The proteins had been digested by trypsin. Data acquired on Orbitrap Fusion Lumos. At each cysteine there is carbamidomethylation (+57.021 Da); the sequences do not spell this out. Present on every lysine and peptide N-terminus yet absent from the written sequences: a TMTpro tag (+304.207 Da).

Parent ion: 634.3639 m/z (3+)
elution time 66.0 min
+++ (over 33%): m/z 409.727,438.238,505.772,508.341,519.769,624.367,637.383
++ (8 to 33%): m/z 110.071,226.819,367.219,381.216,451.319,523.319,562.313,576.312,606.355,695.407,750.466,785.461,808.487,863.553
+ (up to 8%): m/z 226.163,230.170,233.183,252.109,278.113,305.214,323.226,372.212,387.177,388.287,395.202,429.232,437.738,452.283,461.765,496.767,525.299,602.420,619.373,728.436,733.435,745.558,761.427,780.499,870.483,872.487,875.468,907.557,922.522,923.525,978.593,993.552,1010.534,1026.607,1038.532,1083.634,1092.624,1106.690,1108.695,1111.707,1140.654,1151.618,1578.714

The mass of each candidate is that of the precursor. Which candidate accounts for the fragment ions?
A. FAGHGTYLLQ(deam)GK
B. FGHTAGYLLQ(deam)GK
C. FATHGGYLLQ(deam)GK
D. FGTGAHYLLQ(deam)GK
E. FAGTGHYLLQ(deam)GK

Which one? C, FATHGGYLLQ(deam)GK. b and y ions that find a matching peak: 15 for A, 16 for B, 21 for C, 14 for D and 15 for E.

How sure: secure
Fragment annotation:
imm. H 110.071
y1^2+ 226.163
HGG internal 252.109
GGY internal 278.113
intact tag 305.214
b4-H2O^2+ 372.212
b4^2+ 381.216
b5^2+ 409.727
b6-H2O^2+ 429.232
b6^2+ 438.238
y1 451.319
b1 452.283
y2 508.341
b7^2+ 519.769
b2 523.319
y8-NH3^2+ 562.313
b8^2+ 576.312
b3-H2O 606.355
y3-H2O 619.373
b3 624.367
y3 637.383
y4-NH3 733.435
y4 750.466
b4 761.427
y5 863.553
b6 875.468
a7 1010.534
y6 1026.607
b7 1038.532
y7 1083.634
y8 1140.654
b8 1151.618